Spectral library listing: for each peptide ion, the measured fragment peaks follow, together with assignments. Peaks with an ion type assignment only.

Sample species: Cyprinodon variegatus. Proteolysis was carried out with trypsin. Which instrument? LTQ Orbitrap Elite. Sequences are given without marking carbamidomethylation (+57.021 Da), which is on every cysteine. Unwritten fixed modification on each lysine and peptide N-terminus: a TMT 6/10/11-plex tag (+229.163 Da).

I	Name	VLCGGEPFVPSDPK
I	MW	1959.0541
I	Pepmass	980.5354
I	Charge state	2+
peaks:
473.33(100) (y2)
230.17(57) (cleaved tag)
845.44(42) (b6)
817.44(30) (a6)
329.24(29) (b1)
772.44(20) (y5)
301.24(17) (a1)
1061.56(13) (a8)
442.32(13) (b2)
376.28(12) (y1)
602.35(11) (b3)
1089.56(10) (b8)
716.40(9) (b5)
245.13(8) (int(PF))
588.35(5) (y3)
574.36(5) (a3)
END
Reliability: 0.99

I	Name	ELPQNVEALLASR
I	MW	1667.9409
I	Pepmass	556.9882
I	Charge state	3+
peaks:
472.30(100) (b2)
759.44(46) (y7)
697.41(44) (b4)
359.21(36) (b1)
811.45(31) (b5)
446.27(26) (y4)
630.39(21) (y6)
175.12(13) (y1)
230.17(13) (cleaved tag)
413.24(12) (int(VEAL))
245.12(11) (y2-NH3)
201.09(10) (int(EA))
END
Reliability: 0.99

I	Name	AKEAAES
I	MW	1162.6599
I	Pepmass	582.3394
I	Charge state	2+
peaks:
1163.67(100) (precursor)
230.17(56) (cleaved tag)
787.51(50) (b3)
858.54(43) (b4)
830.55(36) (a4)
759.51(26) (a3)
929.58(25) (b5)
901.59(23) (a5)
1058.63(22) (b6)
1030.63(21) (a6)
863.47(11) (y6)
301.21(9) (b1)
658.47(8) (b2)
273.21(8) (a1)
END
Reliability: 0.99

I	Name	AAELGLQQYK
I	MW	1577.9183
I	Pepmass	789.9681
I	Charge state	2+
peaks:
230.17(100) (cleaved tag)
501.29(48) (b3)
671.39(39) (b5)
301.21(28) (b1)
376.28(27) (y1)
372.24(22) (b2)
784.48(21) (b6)
614.37(20) (b4)
539.34(19) (y2)
273.21(17) (a1)
965.56(12) (y6)
667.40(12) (y3)
912.53(12) (b7)
473.29(11) (a3)
756.48(8) (a6)
344.25(8) (a2)
1078.64(7) (y7)
795.46(7) (y4)
END
Reliability: 0.99

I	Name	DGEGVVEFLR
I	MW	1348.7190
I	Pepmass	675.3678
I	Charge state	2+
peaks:
1349.72(100) (precursor)
687.35(78) (b5)
588.28(52) (b4)
1005.53(50) (y9)
175.12(40) (y1)
230.17(39) (cleaved tag)
915.46(34) (b7)
786.42(33) (b6)
120.08(30) (immonium F)
659.36(30) (a5)
271.18(21) (y2-NH3)
288.20(20) (y2)
102.06(12) (immonium E)
158.09(12) (y1-NH3)
531.26(12) (b3)
435.27(12) (y3)
END
Reliability: 0.99